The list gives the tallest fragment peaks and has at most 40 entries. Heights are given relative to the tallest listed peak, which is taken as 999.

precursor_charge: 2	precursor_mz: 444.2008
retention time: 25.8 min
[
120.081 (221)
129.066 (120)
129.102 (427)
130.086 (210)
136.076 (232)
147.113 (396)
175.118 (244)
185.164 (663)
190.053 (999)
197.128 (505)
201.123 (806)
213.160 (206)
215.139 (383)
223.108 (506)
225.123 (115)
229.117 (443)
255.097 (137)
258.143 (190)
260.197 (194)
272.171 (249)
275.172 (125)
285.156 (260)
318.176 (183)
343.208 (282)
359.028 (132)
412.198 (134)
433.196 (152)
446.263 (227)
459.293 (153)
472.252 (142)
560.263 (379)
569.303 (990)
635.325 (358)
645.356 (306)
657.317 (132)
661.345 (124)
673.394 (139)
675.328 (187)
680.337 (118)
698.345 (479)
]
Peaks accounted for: 175.12 y1, 272.17 y2, 343.21 y3, 472.25 y4, 569.30 y5, 285.16 y5^2+, 698.35 y6, 190.05 b1, 680.34 y6-18, 255.10 b2-64, 412.20 p-64^2+
Suggested sequence: (+42.01)-M(+15.99)EPEAPR - near certain, 99%
Modifications: acetylation on the N-terminus and oxidation on M1 | Share of listed intensity explained: 33% | Protein: NADP-dependent malic enzyme (ME1, P48163) | Position in protein: 1-7 | Taxon: Homo sapiens

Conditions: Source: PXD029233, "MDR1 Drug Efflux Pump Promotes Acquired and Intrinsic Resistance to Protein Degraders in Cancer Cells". Source species: Homo sapiens. Sample conditions: strain: SUM159; material: cancer cells; resistance: MZ1-resistant; extract: total proteome. The enzyme used for digestion was trypsin. Fragmentation was carried out by HCD.